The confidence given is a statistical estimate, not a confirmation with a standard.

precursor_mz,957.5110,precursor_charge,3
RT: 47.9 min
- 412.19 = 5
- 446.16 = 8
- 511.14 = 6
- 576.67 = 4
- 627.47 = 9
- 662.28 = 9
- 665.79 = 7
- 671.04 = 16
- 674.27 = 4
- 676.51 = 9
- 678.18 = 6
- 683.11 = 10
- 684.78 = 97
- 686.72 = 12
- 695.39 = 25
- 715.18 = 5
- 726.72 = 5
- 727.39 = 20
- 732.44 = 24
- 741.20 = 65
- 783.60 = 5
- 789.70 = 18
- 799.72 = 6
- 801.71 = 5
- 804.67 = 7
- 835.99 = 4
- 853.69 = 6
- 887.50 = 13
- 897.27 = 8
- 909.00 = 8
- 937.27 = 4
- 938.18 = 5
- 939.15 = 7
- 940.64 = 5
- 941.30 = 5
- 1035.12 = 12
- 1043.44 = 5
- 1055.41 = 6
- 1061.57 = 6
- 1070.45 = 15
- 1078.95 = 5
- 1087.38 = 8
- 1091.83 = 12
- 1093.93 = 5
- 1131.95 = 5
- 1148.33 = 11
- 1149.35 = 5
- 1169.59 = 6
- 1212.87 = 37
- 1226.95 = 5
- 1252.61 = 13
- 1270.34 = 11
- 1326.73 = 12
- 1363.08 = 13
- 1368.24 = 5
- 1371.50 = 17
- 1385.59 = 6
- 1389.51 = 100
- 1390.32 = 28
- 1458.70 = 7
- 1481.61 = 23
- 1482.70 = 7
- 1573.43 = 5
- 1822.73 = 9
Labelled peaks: 446.16 y4, 684.78 b13²⁺, 695.39 y12²⁺, 732.44 b14-H2O²⁺, 741.20 b14²⁺, 789.70 b15²⁺, 1035.12 b19²⁺ or y18²⁺, 1070.45 b10, 1091.83 b20²⁺, 1148.33 b21²⁺, 1169.59 b11, 1212.87 b22²⁺, 1270.34 b23²⁺, 1363.08 b25²⁺, 1371.50 y12-H2O, 1389.51 y12, 1390.32 y12 isotope, 1481.61 b14, 1482.70 b14 isotope
Potential peptides:
1. DGAITNDNRIVQALPTINYLIENNAK, 99%
Mods: none; Monoisotopic mass: 2869.4934 Da; Precursor mass error: +6.2 ppm; Intensity explained: 62%; Cleavages seen: 10 of 25; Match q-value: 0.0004; Taxon: Trichococcus patagoniensis

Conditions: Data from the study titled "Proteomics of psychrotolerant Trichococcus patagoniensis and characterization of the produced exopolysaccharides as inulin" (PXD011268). The sample was prepared from Trichococcus patagoniensis. Cells lysed by French press; 40 µg protein run briefly on SDS gel, Coomassie stained, reduced and carbamidomethylated, cut into 4 slices, in-gel trypsin digestion; nanoLC–LTQ-Orbitrap XL MS/MS. Conditions of this sample: strain: DSM 18806T; material: cells; treatment: growth at 30 °C; extract: French press lysate, in-gel tryptic digest; fraction: gel slice c. Cleaved with trypsin. The data were collected using CID fragmentation. Low-resolution MS/MS; allow 0.5 m/z on fragment masses.